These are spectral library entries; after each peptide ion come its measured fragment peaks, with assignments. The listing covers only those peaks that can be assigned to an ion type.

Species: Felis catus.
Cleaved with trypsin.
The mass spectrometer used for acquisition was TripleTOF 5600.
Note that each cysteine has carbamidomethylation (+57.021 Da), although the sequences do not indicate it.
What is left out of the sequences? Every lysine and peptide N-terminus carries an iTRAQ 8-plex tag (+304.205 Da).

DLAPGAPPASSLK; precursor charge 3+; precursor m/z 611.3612
```text
226.120(148) internal APG
420.226(519) internal PGAPP
420.242(851) b1+
451.314(999) y1+
502.313(352) y7++
505.321(225) a2+
533.334(261) b2+
576.362(352) a3+
604.365(924) b3+
651.432(336) y3+
738.471(436) y4+
758.444(329) b5+
809.505(335) y5+
906.578(259) y6+
1003.598(147) y7+
```
Confidence in the match: very high, 99%

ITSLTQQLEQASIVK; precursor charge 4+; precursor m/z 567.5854
```text
101.071(79) Q immonium
197.129(108) internal LT-H2O
212.103(64) internal TQ-H2O
215.140(79) internal LT
230.115(198) internal TQ
240.099(281) internal EQ-H2O
243.133(77) internal LE
257.126(79) internal QQ
258.109(63) internal EQ
305.211(347) whole tag
358.172(116) internal TQQ
390.302(109) a1+
418.295(586) b1+
451.315(999) y1+
501.331(199) b2-H2O+
519.343(241) b2+
550.383(646) y2+
588.365(457) b3-H2O+
606.372(483) b3+
663.472(82) y3+
701.448(191) b4-H2O+
719.455(281) b4+
802.493(65) b5-H2O+
820.508(66) b5+
930.570(69) b6-H2O+
948.563(102) b6+
1058.613(59) b7-H2O+
1076.629(239) b7+
```
Confidence in the match: very high, 99%

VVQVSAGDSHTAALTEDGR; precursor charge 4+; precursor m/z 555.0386
```text
110.068(100) H immonium
175.116(177) y1+
215.117(133) y2-NH3+
232.142(551) y2+
330.147(78) y3-NH3+
347.164(122) y3+
376.282(200) a1+
404.277(999) b1+
475.346(81) a2+
503.345(527) b2+
577.253(269) y5+
631.407(391) b3+
690.340(222) y6+
761.372(95) y7+
832.420(347) y8+
915.448(89) y9-H2O+
933.464(541) y9+
1070.538(89) y10+
1487.658(151) y15+
```
Confidence in the match: very high, 99%

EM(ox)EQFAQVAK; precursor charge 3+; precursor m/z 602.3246
```text
299.167(152) internal AQV
434.250(999) b1+
451.314(730) y1+
522.347(689) y2+
581.279(321) b2+
621.432(257) y3+
682.326(214) a3+
710.341(257) b3+
732.461(107) y4-NH3+
774.386(193) b4-CH4SO+
775.393(193) b4-CH4SO+ isotope
838.381(856) b4+
985.467(254) b5+
1056.497(237) b6+
```
Confidence in the match: very high, 99%

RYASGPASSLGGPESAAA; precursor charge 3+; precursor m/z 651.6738
```text
136.075(371) Y immonium
284.122(173) internal GPE
420.236(198) b5++
468.761(186) b6++
538.792(261) b8-H2O++
582.311(999) b9-H2O++
676.359(596) b11++
695.415(205) b3+
822.442(198) b5-NH3+
839.453(205) b5+
861.429(180) b15++
1007.560(480) b7+
1076.578(310) b8-H2O+
1094.589(398) b8+
1163.590(198) b9-H2O+
1181.610(594) b9+
1276.686(321) b10-H2O+
1294.723(198) b10+
1351.741(198) b11+
1408.763(670) b12+
```
Confidence in the match: very high, 99%